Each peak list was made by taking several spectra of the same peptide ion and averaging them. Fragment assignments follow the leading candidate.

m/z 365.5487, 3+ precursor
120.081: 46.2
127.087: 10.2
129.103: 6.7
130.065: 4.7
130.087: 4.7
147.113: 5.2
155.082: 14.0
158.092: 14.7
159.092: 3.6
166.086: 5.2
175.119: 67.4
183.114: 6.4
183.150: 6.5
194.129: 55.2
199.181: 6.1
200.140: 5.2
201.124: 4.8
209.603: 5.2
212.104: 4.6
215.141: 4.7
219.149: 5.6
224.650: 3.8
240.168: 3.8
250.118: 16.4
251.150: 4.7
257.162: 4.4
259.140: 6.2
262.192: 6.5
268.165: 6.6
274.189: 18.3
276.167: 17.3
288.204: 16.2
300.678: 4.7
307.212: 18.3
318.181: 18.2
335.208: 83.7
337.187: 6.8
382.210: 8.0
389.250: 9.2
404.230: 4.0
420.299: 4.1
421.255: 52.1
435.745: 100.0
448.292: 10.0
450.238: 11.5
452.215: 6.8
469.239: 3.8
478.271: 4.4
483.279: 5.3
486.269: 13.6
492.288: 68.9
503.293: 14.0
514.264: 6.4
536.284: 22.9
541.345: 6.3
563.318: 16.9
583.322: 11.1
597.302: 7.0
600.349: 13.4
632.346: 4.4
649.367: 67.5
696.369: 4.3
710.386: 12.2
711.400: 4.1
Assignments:
* 175.119 = y1 +R
* 276.167 = y2 +T
* 389.250 = y3 +L
* 503.293 = y4 +N
* 600.349 = y5 +P
* 300.678 = y5^2
* 155.082 = b2 +GP
* 268.165 = b3 +L
* 382.210 = b4 +N
* 158.092 = y1-17
* 259.140 = y2-17
* 486.269 = y4-17
* 583.322 = y5-17
* 478.271 = b5-17
* 127.087 = a2
* 240.168 = a3
* 649.367 = PLNLPN internal
* 159.092 = y1-17 M+1
Best candidate: GPLNLPNLTR (99%)
Modified residues: none | Formula: C48H83N15O14 | Monoisotopic mass: 1093.6244 Da | Explained intensity: 29% | Protein: Phosphopentomutase (deoB, P0A6K6) | Location: 49-58 | Species: Escherichia coli

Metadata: Sample from Escherichia coli. Fragmentation used: HCD.